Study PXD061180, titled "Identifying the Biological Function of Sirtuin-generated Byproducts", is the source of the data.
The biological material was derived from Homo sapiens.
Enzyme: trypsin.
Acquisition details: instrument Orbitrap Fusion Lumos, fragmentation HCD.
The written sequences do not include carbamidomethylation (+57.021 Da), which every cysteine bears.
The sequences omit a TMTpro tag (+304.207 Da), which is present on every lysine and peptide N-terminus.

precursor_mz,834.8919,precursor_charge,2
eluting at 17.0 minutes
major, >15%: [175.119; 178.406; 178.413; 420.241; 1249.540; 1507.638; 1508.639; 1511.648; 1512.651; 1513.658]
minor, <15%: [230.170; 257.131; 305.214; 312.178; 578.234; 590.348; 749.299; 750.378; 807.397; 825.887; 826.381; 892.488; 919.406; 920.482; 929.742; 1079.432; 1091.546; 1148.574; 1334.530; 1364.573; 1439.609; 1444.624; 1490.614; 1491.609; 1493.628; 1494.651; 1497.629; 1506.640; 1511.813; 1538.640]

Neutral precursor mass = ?
Evaluating 2 × (m/z − 1.00728) gives 1667.769 Da.

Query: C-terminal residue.
Arginine [R].

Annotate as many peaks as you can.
{"175.12": "y1 +R", "578.23": "y5", "749.30": "y7 +GN", "919.41": "y9 +GL", "1079.43": "y10 +C", "1249.54": "y12 +GL", "420.24": "b1 +D", "590.35": "b3 +GL", "750.38": "b4 +C", "807.40": "b5 +G", "920.48": "b6 +L", "1091.55": "b8 +GN", "1148.57": "b9 +G", "1494.65": "b12 +CAD", "892.49": "a6", "825.89": "parent-H2O++", "826.38": "parent-NH3++", "305.21": "cleaved tag"}

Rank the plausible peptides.
1) DGLCGLGNGCADR: 0.99

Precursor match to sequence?
m/z calculated: 834.8913. Resulting error: +0.7 ppm.

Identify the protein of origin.
RNA polymerase II subunit A C-terminal domain phosphatase (CTDP1, Q9Y5B0), residues 539 to 551.

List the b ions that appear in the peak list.
b1, b3, b4, b5, b6, b8, b9 and b12.